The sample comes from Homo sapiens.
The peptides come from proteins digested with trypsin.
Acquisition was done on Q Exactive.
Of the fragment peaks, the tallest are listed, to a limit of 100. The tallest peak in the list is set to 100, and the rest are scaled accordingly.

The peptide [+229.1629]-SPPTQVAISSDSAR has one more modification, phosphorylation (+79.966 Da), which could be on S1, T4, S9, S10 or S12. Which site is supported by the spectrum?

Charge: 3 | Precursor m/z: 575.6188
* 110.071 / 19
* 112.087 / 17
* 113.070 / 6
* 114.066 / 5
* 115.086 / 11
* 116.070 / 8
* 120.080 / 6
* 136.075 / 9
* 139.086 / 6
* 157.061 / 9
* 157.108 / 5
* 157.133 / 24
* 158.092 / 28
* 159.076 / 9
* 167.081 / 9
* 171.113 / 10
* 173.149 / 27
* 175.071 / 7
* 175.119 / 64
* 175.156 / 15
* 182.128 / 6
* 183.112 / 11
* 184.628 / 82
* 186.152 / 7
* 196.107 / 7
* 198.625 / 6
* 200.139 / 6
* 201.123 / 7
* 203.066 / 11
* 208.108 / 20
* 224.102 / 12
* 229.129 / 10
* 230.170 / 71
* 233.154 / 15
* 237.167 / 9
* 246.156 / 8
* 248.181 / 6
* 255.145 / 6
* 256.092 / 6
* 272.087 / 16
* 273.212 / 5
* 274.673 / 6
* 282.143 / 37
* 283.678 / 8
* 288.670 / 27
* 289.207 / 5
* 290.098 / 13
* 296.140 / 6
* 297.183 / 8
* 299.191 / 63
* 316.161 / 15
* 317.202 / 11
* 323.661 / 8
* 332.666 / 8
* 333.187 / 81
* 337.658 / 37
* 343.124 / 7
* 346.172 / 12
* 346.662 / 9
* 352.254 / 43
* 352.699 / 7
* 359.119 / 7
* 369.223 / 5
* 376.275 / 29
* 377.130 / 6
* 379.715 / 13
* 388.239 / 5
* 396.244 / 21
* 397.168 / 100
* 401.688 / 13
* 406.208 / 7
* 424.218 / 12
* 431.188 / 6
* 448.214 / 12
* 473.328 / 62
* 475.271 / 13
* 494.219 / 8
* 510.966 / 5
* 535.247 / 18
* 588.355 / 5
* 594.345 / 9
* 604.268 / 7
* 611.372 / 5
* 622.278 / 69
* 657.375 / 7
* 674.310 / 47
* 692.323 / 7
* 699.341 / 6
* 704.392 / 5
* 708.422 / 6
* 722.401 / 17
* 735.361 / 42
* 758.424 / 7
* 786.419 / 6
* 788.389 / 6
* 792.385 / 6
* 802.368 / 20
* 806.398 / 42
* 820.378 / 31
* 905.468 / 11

The site that agrees with b1+ at 397.168 and b2+ at 494.219 is S1 and not T4. Judged by b1+ at 397.168, y6+ at 622.278 and y7+ at 735.361, the fit is to S1 and not to S9. Agreement with b1+ at 397.168, y6+ at 622.278 and y7+ at 735.361 is found for S1 but not for S10. The modification lies on S1, hence [+229.1629]-S[+79.9663]PPTQVAISSDSAR.

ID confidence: very high, 99%
Assigned peaks: imm. R-NH3 (112.087); y1-H2O+ (157.108); y1-NH3+ (158.092); y1+ (175.119); y2-NH3+ (229.129); whole tag (230.170); y2+ (246.156); int(SSD-H2O) (272.087); int(SSD) (290.098); y3-NH3+ (316.161); y3+ (333.187); int(SSDS) (377.130); b2-H3PO4+ (396.244); b1+ (397.168); int(PPTQ) (424.218); y4-NH3+ (431.188); y4+ (448.214); b2+ (494.219); y5+ (535.247); b4-H3PO4+ (594.345); y6-H2O+ (604.268); y6+ (622.278); b4-H2O+ (674.310); b4+ (692.323); b5-H3PO4+ (722.401); y7+ (735.361); y8-H2O+ (788.389); a5+ (792.385); b5-H2O+ (802.368); y8+ (806.398); b5+ (820.378); y9+ (905.468)